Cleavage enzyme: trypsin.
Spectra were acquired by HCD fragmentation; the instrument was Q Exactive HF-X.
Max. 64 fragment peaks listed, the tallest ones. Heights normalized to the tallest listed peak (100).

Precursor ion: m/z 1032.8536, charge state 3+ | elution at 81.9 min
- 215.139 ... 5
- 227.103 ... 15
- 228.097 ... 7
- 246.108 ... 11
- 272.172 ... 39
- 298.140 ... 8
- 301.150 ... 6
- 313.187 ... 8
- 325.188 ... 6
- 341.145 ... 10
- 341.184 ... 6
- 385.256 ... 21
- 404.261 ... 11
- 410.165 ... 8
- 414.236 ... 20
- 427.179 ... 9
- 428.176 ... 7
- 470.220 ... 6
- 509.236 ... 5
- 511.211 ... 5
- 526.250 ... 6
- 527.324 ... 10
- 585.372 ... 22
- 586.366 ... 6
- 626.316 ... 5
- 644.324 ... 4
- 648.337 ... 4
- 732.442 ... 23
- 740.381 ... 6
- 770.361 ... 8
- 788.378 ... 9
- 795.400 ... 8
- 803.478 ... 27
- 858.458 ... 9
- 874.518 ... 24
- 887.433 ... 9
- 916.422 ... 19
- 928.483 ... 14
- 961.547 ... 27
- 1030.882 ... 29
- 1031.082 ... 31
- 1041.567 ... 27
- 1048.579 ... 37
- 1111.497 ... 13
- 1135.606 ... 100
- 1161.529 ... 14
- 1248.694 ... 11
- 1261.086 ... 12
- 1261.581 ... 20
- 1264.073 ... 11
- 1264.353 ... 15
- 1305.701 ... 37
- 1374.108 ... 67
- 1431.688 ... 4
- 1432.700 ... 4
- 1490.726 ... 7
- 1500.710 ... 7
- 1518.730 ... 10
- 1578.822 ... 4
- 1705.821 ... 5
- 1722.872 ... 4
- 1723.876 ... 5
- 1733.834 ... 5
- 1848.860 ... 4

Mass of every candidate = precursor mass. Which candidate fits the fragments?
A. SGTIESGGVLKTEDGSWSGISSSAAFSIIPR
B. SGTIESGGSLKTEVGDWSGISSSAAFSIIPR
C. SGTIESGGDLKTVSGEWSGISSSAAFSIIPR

(A)
b and y ions with a match: 17 for A, 15 for B and 15 for C.

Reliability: 0.99
Annotated peaks: y2 = 272.172 | y3 = 385.256 | y5 = 585.372 | y6 = 732.442 | y7 = 803.478 | y8 = 874.518 | y9 = 961.547 | y10 = 1048.579 | y11 = 1135.606 | y12 = 1248.694 | y15 = 1578.822 | y17 = 1722.872 | b3 = 246.108 | b9 = 788.378 | b15 = 1431.688 | b16 = 1518.730 | b19 = 1848.860 | b3-H2O = 228.097 | b4-H2O = 341.184 | b5-H2O = 470.220 | b9-H2O = 770.361 | b16-H2O = 1500.710 | b19-NH3 2+ = 916.422 | a16 = 1490.726 | internal SGGV = 301.150 | b15 iso1 = 1432.700 | y17 iso1 = 1723.876
Further peaks fit a co-eluting peptide: LTQAITETPENSVPEAEVEDDEGWMSHVLQFEDKTR, 4+, precursor 1033.48. Ions: b2 = 215.139 | y3 = 404.261 | b4 = 414.236 | y6 = 795.400 | b8 = 858.458 | y14 = 1733.834